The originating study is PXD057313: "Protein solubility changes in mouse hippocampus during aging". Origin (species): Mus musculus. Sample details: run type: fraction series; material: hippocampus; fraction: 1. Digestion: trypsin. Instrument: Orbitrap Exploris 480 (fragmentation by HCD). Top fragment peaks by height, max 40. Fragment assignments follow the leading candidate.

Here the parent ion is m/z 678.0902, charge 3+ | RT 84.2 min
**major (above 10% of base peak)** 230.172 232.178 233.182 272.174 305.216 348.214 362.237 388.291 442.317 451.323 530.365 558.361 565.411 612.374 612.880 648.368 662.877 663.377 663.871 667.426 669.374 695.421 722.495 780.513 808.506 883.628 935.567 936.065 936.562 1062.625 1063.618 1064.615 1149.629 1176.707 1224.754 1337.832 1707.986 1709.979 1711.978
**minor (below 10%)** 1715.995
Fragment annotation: 451.32 y1, 695.42 b4, 558.36 b3, 1224.75 y5, 612.88 y5^2, 808.51 b5, 305.22 tag ion, 667.43 a4, 348.21 b4^2, 530.37 a3, 362.24 b1, 780.51 a5, 1149.63 b8, 883.63 y2, 442.32 y2^2, 1337.83 y6
Possible sequences:
- [+304.2071]-GPVHLPEDK[+304.2071]K[+304.2071]: 99%
Modifications: a TMTpro tag on the N-terminus, a TMTpro tag on K9 and a TMTpro tag on K10; Elemental formula: C74[13C]21H157N17[15N]6O24; Error: +9.3 ppm; Bond coverage: 6 of 9; Protein match: Pleckstrin homology domain containing, family A member 5 (Plekha5, E9Q6H8); Measured neutral mass: 2031.249 Da